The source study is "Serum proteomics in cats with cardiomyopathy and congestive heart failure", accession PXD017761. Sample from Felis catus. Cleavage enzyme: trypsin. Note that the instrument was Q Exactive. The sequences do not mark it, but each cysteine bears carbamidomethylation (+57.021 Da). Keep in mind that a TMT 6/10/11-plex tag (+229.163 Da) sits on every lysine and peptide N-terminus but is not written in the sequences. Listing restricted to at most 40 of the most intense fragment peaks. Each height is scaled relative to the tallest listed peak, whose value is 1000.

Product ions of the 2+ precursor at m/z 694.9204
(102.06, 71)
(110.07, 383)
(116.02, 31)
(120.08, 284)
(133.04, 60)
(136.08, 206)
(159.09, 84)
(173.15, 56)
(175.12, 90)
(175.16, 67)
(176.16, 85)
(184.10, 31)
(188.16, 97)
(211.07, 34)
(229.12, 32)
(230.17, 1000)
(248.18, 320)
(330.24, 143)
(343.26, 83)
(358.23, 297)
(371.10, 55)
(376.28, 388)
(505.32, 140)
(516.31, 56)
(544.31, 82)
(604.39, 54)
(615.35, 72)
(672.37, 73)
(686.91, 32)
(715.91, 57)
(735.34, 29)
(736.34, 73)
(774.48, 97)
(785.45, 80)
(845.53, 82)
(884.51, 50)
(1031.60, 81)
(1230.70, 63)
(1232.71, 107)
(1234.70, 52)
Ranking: {"QWAGLVEK": "99%"}
Modifications: only the fixed ones; Calculated mass: 1387.8229 Da; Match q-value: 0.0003; Species: Felis catus; Measured neutral mass: 1387.826 Da; Residues the ladder does not order: none
Assignments:
376.28	y1
505.32	y2
604.39	y3
774.48	y5
845.53	y6
1031.60	y7
516.31	y7++
358.23	b1
544.31	b2
615.35	b3
672.37	b4
785.45	b5
884.51	b6
330.24	a1
102.06	imm(E)
159.09	imm(W)
230.17	intact tag